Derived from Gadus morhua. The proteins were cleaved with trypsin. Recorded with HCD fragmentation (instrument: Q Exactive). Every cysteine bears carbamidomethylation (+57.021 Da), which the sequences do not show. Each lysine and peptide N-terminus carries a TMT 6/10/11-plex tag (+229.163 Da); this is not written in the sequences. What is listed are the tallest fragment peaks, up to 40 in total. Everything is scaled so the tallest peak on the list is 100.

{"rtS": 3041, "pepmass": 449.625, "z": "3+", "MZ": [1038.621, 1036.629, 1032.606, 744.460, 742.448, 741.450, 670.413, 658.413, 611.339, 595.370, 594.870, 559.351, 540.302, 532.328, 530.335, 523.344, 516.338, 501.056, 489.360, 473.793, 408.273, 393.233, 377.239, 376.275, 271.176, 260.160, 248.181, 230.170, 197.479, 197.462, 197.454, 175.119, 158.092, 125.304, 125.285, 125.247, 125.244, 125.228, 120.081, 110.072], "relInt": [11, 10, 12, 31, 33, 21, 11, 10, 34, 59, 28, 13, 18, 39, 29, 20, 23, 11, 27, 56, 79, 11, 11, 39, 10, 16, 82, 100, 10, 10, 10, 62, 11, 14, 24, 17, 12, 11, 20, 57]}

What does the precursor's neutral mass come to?
It comes to 1345.853 Da, via (m/z − 1.00728) × 3.

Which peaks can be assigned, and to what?
y1 +R 175.119, y4 +MII 532.328, b3 2+ +IKD 408.273, b4 2+ +M 473.793, b5 2+ +I 530.335, y1-NH3 158.092, y2-NH3 271.176, cleaved tag 230.170

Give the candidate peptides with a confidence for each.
{"IKDMIIR": 0.98}

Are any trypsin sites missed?
The chain stayed uncut after K2, which makes 1.

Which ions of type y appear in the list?
y1 and y4.